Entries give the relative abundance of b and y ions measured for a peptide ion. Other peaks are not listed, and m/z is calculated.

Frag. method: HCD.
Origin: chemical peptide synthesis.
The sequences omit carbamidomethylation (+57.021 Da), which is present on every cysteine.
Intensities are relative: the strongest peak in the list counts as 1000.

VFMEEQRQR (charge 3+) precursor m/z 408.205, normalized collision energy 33
175.119 -- 314 "y_1"
247.144 -- 55 "b_2"
294.172 -- 221 "y_4²⁺"
303.178 -- 56 "y_2"
358.694 -- 161 "y_5²⁺"
423.215 -- 154 "y_6²⁺"
488.735 -- 992 "y_7²⁺"
562.269 -- 1000 "y_8²⁺"
587.337 -- 33 "y_4"
845.422 -- 26 "y_6"

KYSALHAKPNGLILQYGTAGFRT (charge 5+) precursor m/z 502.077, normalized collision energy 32
120.066 -- 110 "y_1"
276.167 -- 30 "y_2"
292.166 -- 44 "b_2"
350.692 -- 70 "b_6²⁺"
423.235 -- 124 "y_3"
427.575 -- 88 "b_12³⁺"
450.259 -- 174 "b_8²⁺"
465.270 -- 212 "b_13³⁺"
480.257 -- 1000 "y_4"
502.965 -- 123 "b_14³⁺"
545.651 -- 102 "b_15³⁺"
551.294 -- 614 "y_5"
563.319 -- 134 "b_5"
584.317 -- 83 "b_11²⁺"
640.859 -- 634 "b_12²⁺"
652.341 -- 269 "y_6"
697.401 -- 846 "b_13²⁺"
700.378 -- 65 "b_6"
709.363 -- 271 "y_7"
753.943 -- 238 "b_14²⁺"
771.415 -- 62 "b_7"
817.972 -- 165 "b_15²⁺"
872.426 -- 89 "y_8"
899.504 -- 44 "b_16²⁺"
899.510 -- 44 "b_8"

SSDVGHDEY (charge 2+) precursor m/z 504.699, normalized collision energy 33
175.071 -- 905 "b_2"
182.081 -- 721 "y_1"
290.098 -- 630 "b_3"
349.641 -- 19 "b_7²⁺"
360.153 -- 27 "y_6²⁺"
426.151 -- 31 "y_3"
461.183 -- 24 "y_8²⁺"
563.210 -- 478 "y_4"
583.247 -- 57 "b_6"
620.231 -- 1000 "y_5"
698.274 -- 205 "b_7"
719.299 -- 615 "y_6"
827.317 -- 184 "b_8"
834.326 -- 798 "y_7"
921.358 -- 263 "y_8"

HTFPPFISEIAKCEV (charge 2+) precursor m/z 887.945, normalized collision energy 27
239.114 -- 1000 "b_2"
386.182 -- 458 "b_3"
407.159 -- 293 "y_3"
535.254 -- 277 "y_4"
606.292 -- 256 "y_5"
695.358 -- 353 "y_12²⁺"
764.884 -- 110 "b_13²⁺"
829.406 -- 343 "b_14²⁺"
840.440 -- 122 "b_7"
1169.599 -- 101 "b_10"
1240.636 -- 336 "b_11"
1292.656 -- 113 "y_11"
1368.731 -- 132 "b_12"
1389.708 -- 901 "y_12"
1536.777 -- 135 "y_13"

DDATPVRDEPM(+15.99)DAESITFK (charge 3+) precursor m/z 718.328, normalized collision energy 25
147.113 -- 9 "y_1"
231.061 -- 113 "b_2"
294.181 -- 7 "y_2"
302.098 -- 178 "b_3"
395.229 -- 26 "y_3"
403.146 -- 184 "b_4"
529.247 -- 5 "y_9²⁺"
577.774 -- 126 "y_10²⁺"
595.345 -- 20 "y_5"
724.388 -- 35 "y_6"
777.859 -- 28 "y_13²⁺"
795.425 -- 41 "y_7"
827.393 -- 20 "y_14²⁺"
870.395 -- 5 "b_8"
875.919 -- 1000 "y_15²⁺"
910.452 -- 45 "y_8"
926.443 -- 169 "y_16²⁺"
961.962 -- 115 "y_17²⁺"
999.438 -- 67 "b_9"
1057.487 -- 9 "y_9"
1154.540 -- 15 "y_10"

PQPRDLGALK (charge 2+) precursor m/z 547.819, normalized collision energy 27
147.113 -- 677 "y_1"
226.119 -- 574 "b_2"
260.197 -- 275 "y_2"
418.225 -- 89 "b_8²⁺"
435.264 -- 94 "y_8²⁺"
474.767 -- 234 "b_9²⁺"
501.340 -- 419 "y_5"
594.299 -- 496 "b_5"
835.442 -- 568 "b_8"
869.520 -- 1000 "y_8"
948.526 -- 661 "b_9"

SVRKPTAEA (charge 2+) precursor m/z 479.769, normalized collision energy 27
187.108 -- 109 "b_2"
219.098 -- 71 "y_2"
290.135 -- 52 "y_3"
335.206 -- 50 "b_6²⁺"
343.209 -- 74 "b_3"
370.724 -- 249 "b_7²⁺"
435.246 -- 1000 "b_8²⁺"
488.235 -- 58 "y_5"
669.404 -- 78 "b_6"
740.441 -- 311 "b_7"
772.431 -- 53 "y_7"
869.484 -- 44 "b_8"

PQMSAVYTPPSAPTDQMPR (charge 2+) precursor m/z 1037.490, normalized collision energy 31
226.119 -- 716 "b_2"
272.172 -- 65 "y_2"
357.159 -- 303 "b_3"
403.212 -- 48 "y_3"
444.191 -- 125 "b_4"
515.228 -- 275 "b_5"
531.271 -- 316 "y_4"
598.790 -- 34 "y_11²⁺"
614.297 -- 226 "b_6"
777.360 -- 89 "b_7"
844.398 -- 131 "y_7"
878.408 -- 56 "b_8"
915.435 -- 47 "y_8"
1002.467 -- 49 "y_9"
1099.520 -- 97 "y_10"
1196.573 -- 1000 "y_11"
1297.620 -- 213 "y_12"
1460.684 -- 219 "y_13"
1559.752 -- 82 "y_14"